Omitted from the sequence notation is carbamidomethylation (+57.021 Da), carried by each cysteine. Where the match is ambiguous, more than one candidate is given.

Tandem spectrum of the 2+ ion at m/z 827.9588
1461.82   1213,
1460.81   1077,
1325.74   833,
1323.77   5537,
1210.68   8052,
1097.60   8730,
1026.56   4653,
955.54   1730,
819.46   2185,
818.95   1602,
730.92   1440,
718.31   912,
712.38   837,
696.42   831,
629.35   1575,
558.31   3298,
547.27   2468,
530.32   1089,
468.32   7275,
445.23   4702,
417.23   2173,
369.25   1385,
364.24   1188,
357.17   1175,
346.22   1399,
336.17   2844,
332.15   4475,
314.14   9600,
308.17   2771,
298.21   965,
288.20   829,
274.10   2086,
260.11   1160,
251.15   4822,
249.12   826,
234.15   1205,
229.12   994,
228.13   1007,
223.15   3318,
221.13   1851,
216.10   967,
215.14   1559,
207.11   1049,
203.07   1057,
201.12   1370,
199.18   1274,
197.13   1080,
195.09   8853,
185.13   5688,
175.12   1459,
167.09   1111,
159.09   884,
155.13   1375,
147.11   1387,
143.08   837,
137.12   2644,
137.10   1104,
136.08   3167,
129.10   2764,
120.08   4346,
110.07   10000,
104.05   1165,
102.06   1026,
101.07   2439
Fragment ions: y1+ = 185.13, y2+ = 298.21, y3+ = 369.25, y4+ = 468.32, y9+ = 1026.56, y10+ = 1097.60, y11+ = 1210.68, y12+ = 1323.77, y13+ = 1460.81, y13++ = 730.92, b2+ = 195.09, b3+ = 332.15, b4+ = 445.23, b5+ = 558.31, b6+ = 629.35, b3-H2O+ = 314.14, a2+ = 167.09, a4+ = 417.23, precursor-H2O++ = 818.95, int(AA) = 143.08, int(LD-CO) = 201.12, int(HL-CO) = 223.15, int(LD) = 229.12, int(HL) = 251.15, int(QM) = 260.11, int(GHL) = 308.17, int(HLI) = 364.24, imm. Q = 101.07, imm. M = 104.05, imm. H = 110.07, precursor-H2O++ isotope = 819.46, y13+ isotope = 1461.82
Candidate: HGHLIAAQMLDVAIR[Label:13C(6)15N(4)], high, 99%
Modified residues: a heavy SILAC label on R15
Chemical formula: C66[13C]6H121N19[15N]4O19S
Calculated mass: 1653.9012 Da
Error: +1.1 ppm
Explained intensity: 70%
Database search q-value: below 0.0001
From protein: AP-3 complex subunit delta-1 (AP3D1, O14617)
Precursor neutral mass: 1653.903 Da

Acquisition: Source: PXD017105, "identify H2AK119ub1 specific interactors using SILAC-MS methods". Sample from Homo sapiens. Experimental condition: strain: HEK293T; material: nuclear extract pull-down; extract: mononucleosome pull-down, in-gel digest; bait: H2AK119ub1 mononucleosome and unmodified H2A mononucleosome mixed. The sample was digested using trypsin. Tandem mass spectra were obtained on Q Exactive by means of HCD fragmentation.